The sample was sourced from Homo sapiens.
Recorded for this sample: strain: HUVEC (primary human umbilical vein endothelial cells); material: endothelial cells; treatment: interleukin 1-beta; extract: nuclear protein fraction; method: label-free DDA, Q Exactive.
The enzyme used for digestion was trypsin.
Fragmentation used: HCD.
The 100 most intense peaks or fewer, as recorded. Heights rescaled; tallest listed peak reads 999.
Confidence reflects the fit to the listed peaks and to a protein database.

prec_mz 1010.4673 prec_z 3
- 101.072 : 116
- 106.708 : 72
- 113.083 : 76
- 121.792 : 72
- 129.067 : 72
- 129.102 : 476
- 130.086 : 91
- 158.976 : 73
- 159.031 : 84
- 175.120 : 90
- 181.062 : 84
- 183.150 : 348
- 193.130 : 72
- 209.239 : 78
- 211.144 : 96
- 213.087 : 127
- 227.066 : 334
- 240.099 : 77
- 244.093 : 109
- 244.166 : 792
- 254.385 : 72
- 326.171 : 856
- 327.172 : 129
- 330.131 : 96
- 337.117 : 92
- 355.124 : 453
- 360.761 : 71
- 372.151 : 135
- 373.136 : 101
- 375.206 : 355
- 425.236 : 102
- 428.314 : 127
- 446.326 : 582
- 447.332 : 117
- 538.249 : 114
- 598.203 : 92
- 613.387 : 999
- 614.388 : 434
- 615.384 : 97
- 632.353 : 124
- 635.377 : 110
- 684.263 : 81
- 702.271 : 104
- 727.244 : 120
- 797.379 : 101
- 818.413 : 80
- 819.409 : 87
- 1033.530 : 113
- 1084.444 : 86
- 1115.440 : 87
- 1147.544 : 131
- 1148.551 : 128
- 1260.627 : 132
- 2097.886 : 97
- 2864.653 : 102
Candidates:
* EDQQDEEKMPDPLDVIDVDWSGLMPK | 90%
Mods: none | Chemical formula: C130H201N31O48S2 | Share of listed intensity explained: 45% | Bond coverage: 5 of 25 | Measured neutral mass: 3028.380 Da | Residues the ladder does not order: E1-Q3, Q4-V15, D17-L23, P25-K26
Annotation: 326.17 int. DPL, 244.17 y2, 129.10 y1-H2O, 355.12 b3-H2O, 375.21 y3, 227.07 b2-H2O, 372.15 int. DQQ, 1260.63 y11, 1147.54 y10, 327.17 int. DPL M+1, 1148.55 y10 M+1, 101.07 Q immonium, 538.25 int. PDPLD, 373.14 b3, 330.13 int. DVD, 130.09 y1-NH3, 1115.44 b9-H2O